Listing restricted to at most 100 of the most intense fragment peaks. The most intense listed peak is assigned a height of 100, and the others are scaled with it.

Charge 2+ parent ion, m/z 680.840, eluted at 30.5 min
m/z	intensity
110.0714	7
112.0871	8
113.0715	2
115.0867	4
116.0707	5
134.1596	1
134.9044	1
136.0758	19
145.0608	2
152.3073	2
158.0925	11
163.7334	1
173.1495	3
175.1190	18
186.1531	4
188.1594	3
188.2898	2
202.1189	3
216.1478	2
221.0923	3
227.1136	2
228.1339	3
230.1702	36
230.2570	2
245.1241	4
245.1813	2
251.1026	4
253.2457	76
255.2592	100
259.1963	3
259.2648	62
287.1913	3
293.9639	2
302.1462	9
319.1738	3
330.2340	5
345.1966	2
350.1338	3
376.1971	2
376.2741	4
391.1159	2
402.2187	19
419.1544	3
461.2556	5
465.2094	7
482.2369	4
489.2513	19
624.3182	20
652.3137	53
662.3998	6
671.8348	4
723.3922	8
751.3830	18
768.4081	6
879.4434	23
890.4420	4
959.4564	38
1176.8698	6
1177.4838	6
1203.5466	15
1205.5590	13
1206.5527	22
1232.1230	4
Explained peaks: 175.1190 [y1]; 319.1738 [y3]; 482.2369 [y4]; 959.4564 [y8]; 287.1913 [b1]; 402.2187 [b2]; 489.2513 [b3]; 652.3137 [b4]; 751.3830 [b5]; 879.4434 [b6]; 158.0925 [y1-NH3]; 245.1241 [y2-NH3]; 302.1462 [y3-NH3]; 465.2094 [y4-NH3]; 259.1963 [a1]; 461.2556 [a3]; 624.3182 [a4]; 723.3922 [a5]; 671.8348 [p-H2O²⁺]; 112.0871 [R-NH3 immonium]; 136.0758 [Y immonium]; 230.1702 [intact tag]
Rank 1: (+229.16)-GDSYVQYGSR
Confidence in the match: 99%
Elemental formula: C56[13C]4H90N15[15N]O20
Calculated monoisotopic mass: 1359.6622 Da
Bond coverage: 8 of 9
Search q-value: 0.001
From protein: G3BP-like protein (KIW84_031958, A0A9D5AY48)
Protein positions: 453-462
Species: Pisum sativum
Measured neutral mass: 1359.665 Da
Stretches of unproven order: G8-S9

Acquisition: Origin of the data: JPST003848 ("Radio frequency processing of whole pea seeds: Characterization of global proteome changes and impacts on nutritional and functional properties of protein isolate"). The origin of the sample is Lathyrus oleraceus subsp. oleraceus. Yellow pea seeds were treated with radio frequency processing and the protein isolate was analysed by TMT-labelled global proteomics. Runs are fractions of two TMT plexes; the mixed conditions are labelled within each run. The sample: material: seed protein isolate. Digested with trypsin. Mass spectrometer: Q Exactive.